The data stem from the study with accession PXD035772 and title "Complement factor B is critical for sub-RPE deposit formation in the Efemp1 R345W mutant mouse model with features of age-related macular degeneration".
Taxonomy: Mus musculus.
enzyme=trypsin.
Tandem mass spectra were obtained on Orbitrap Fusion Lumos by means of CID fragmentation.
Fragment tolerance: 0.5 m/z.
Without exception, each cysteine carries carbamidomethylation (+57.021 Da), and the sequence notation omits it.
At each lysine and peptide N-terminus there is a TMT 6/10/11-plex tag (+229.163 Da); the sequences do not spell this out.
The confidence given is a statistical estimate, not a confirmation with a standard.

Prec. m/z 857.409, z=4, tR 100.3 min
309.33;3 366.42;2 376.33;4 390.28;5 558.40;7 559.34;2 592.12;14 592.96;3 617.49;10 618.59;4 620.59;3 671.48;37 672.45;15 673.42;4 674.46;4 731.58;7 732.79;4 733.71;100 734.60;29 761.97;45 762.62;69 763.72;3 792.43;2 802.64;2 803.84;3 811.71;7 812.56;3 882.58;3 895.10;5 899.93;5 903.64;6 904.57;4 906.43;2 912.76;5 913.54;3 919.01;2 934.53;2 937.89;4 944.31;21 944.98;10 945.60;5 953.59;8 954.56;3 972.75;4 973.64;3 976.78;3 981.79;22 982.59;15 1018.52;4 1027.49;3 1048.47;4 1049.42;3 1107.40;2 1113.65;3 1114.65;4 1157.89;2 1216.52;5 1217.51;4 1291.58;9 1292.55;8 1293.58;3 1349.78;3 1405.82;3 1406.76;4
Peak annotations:
376.33	y1 +K
617.49	y4 +P(+15.99)GA
309.33	y4(2+)
674.46	y5 +G
731.58	y6 +G
366.42	y6(2+)
592.12	y11(2+)
733.71	y14(2+) +P(+15.99)P(+15.99)G
761.97	y15(2+) +G
811.71	y16(2+) +V
912.76	y18(2+) +DS
976.78	y19(2+) +Q
390.28	b1 +C
558.40	b3 +PA
671.48	b4 +L
882.58	b6 +PN
953.59	b7 +A
1113.65	b8 +C
981.79	b16(2+)
1405.82	b26(2+)
944.31	b15-H2O(2+)
559.34	b3 M+1
618.59	y4 M+1
672.45	b4 M+1
954.56	b7 M+1
Best candidate: CPALPNACTCTQDSVGP(+15.99)P(+15.99)GPP(+15.99)GP(+15.99)AGGP(+15.99)GAK
Match probability: 0.40
Next best: CPALPNACTCTQDSVGP(+15.99)P(+15.99)GP(+15.99)P(+15.99)GPAGGP(+15.99)GAK (0.20); CPALPNACTCTQDSVGPP(+15.99)GP(+15.99)P(+15.99)GP(+15.99)AGGP(+15.99)GAK (0.10)
The doubt is over which residue is modified.
Observed mass: 3425.607 Da